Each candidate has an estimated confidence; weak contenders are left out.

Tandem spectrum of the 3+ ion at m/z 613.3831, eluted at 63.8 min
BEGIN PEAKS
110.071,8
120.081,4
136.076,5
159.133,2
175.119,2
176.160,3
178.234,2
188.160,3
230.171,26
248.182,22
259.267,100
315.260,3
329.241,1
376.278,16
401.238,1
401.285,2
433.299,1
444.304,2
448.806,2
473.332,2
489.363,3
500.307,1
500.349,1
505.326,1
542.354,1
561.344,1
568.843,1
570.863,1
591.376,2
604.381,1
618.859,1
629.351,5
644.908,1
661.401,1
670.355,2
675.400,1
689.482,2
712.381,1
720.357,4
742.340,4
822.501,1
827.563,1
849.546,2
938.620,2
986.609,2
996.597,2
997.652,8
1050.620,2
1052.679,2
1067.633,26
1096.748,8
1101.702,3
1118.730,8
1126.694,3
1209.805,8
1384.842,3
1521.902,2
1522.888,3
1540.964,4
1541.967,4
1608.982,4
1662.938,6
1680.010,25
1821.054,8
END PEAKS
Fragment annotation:
y(1)	376.278
y(2)	489.363
y(4)	689.482
y(6)	1209.805
b(2)	401.238
b(4)	629.351
b(5)	986.609
b(7)++	618.859
b(8)++	675.400
Imm-Y	136.076
cleaved tag	230.171
Rank 1: (+229.16)-GNLDK(+229.16)YSLLK(+229.16), probability 90%
Modified residues: a TMT 6/10/11-plex tag on the N-terminus, a TMT 6/10/11-plex tag on K5 and a TMT 6/10/11-plex tag on K10
Precursor mass error: -0.4 ppm
Bond coverage: 7 of 9
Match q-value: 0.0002
Measured neutral mass: 1837.127 Da

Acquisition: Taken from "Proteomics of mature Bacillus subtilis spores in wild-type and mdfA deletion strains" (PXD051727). Source species: Bacillus subtilis PY79. Proteins were digested with trypsin. Source instrument: Orbitrap Fusion.